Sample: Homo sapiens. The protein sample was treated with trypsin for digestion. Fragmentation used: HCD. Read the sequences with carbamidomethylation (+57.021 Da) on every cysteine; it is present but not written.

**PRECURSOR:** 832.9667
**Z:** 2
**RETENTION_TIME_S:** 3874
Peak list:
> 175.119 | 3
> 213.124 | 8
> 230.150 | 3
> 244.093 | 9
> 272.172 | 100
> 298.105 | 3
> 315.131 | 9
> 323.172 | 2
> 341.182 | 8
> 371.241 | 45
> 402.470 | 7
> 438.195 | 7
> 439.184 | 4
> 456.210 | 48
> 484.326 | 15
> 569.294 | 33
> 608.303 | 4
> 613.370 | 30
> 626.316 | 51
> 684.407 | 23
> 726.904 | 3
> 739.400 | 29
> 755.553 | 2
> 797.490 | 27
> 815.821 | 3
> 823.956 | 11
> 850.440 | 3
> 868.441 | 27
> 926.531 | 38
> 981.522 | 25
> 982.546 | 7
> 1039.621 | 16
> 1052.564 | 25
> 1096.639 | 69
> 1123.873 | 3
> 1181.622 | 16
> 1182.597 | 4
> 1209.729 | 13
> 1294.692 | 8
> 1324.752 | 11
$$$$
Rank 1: [+42.0106]-VAQDLGLELAELVPR
Est. probability: 99%
Modified residues: acetylation on the N-terminus; Theoretical neutral mass: 1663.9145 Da; Precursor error: +2.6 ppm; From protein: Protocadherin alpha-1 (PCDHA1, Q9Y5I3); Protein positions: 48-62; Protein's organism: Homo sapiens; Measured neutral mass: 1663.919 Da
Identified fragments: y1 at 175.119 | y2 at 272.172 | y3 at 371.241 | y4 at 484.326 | y5 at 613.370 | y6 at 684.407 | y7 at 797.490 | y8 at 926.531 | y9 at 1039.621 | y10 at 1096.639 | y11 at 1209.729 | y12 at 1324.752 | y13²⁺ at 726.904 | b2 at 213.124 | b3 at 341.182 | b4 at 456.210 | b5 at 569.294 | b6 at 626.316 | b7 at 739.400 | b8 at 868.441 | b9 at 981.522 | b10 at 1052.564 | b12 at 1294.692 | b3-H2O at 323.172 | b4-H2O at 438.195 | b4-NH3 at 439.184 | b6-H2O at 608.303 | b8-H2O at 850.440 | precursor-H2O²⁺ at 823.956 | QD internal at 244.093 | AQD internal at 315.131